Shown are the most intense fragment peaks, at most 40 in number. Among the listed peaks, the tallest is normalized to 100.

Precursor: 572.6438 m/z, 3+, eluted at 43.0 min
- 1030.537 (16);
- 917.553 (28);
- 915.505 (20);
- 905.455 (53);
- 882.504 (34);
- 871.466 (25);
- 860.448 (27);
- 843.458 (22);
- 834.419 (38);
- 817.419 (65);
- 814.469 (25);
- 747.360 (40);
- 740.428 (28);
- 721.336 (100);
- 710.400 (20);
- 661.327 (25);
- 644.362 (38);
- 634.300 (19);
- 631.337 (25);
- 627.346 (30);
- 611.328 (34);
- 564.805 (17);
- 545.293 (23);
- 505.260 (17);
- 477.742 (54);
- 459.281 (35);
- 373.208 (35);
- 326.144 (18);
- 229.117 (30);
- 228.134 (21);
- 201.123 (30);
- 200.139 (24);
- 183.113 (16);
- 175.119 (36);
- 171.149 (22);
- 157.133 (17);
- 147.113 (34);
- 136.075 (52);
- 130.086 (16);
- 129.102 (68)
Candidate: LKDVGNIAAISEEQTK
Probability: 99%
Also possible: n/a
PTMs: none
Elemental formula: C73H126N20O27
Cleavages seen: 8 of 15
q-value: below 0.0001
From protein: G domain-containing protein (107980959, A0A7M7J2Y3)
Protein positions: 998-1013
Taxon: Nasonia vitripennis
Measured neutral mass: 1714.910 Da
Order not shown by the fragments: L1-N6, E13-T15
Peak assignments: 129.102 is y1-H2O, 130.086 is y1-NH3, 147.113 is y1, 505.260 is y4, 545.293 is y10++, 627.346 is b6, 634.300 is y5, 721.336 is y6, 740.428 is b7, 834.419 is y7, 882.504 is b9, 905.455 is y8
Another precursor seems to contribute: LDTGLVATPEK (2+), giving 229.117 is b2, 373.208 is y3, 644.362 is y6, 814.469 is y8, 1030.537 is y10

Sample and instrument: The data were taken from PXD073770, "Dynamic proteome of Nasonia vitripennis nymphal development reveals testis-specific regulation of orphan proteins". Taxon: Nasonia vitripennis. Proteolysis: trypsin. Tandem mass spectra were obtained on Q Exactive HF.